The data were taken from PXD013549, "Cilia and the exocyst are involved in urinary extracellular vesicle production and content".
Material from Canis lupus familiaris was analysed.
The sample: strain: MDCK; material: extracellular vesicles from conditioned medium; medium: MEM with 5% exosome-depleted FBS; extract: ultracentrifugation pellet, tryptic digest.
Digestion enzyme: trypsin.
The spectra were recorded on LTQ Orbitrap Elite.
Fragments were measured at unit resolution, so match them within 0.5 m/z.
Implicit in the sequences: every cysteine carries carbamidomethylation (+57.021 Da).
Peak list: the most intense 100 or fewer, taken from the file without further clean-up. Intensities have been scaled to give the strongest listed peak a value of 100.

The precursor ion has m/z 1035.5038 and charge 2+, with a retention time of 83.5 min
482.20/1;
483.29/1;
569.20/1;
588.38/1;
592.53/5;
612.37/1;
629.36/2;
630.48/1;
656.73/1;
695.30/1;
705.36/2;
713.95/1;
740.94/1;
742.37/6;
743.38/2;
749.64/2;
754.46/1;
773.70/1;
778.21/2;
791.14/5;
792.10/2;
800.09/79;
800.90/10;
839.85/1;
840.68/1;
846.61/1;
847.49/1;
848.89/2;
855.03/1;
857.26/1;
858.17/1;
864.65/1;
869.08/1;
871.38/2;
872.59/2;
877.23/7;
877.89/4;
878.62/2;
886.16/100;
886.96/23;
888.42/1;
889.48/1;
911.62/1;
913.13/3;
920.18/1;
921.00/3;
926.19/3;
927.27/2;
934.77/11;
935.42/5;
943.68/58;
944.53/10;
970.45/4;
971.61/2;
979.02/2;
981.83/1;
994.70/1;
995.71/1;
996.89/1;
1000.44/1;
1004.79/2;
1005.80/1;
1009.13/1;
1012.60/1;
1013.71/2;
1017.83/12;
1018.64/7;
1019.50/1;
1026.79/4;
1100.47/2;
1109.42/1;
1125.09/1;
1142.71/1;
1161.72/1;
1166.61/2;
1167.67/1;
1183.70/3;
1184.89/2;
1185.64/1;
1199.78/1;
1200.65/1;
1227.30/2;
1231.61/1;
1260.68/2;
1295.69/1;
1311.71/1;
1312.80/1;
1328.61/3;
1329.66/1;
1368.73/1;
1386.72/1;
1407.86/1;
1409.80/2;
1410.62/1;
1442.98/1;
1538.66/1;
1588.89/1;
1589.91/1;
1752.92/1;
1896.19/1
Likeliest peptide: LAN[+0.9840]GDTANEGRVEIFYSGR (very likely, 95%)
Modified residues: deamidation on N3
Calculated monoisotopic mass: 2068.9814 Da
Mass error: +5.6 ppm
Bonds covered: 8 of 18
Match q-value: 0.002
Source protein: Galectin-3-binding protein (CANT1, A0A8C0RWJ2)
Protein's organism: Canis lupus
Neutral mass: 2068.993 Da
Residues the ladder does not order: L1-A2, G4-D5, A7-E9, G10-R11, I14-R19
Matched peaks:
592.53  y10^2
742.37  y6
743.38  y6 13C
749.64  y13^2
800.09  y14^2
871.38  y7
886.16  y16^2
934.77  y17-18^2 or y17-17^2
943.68  y17^2
970.45  y8
971.61  y8 13C
1100.47  b11
1183.70  y10
1184.89  y10 13C
1328.61  b13
1329.66  b13 13C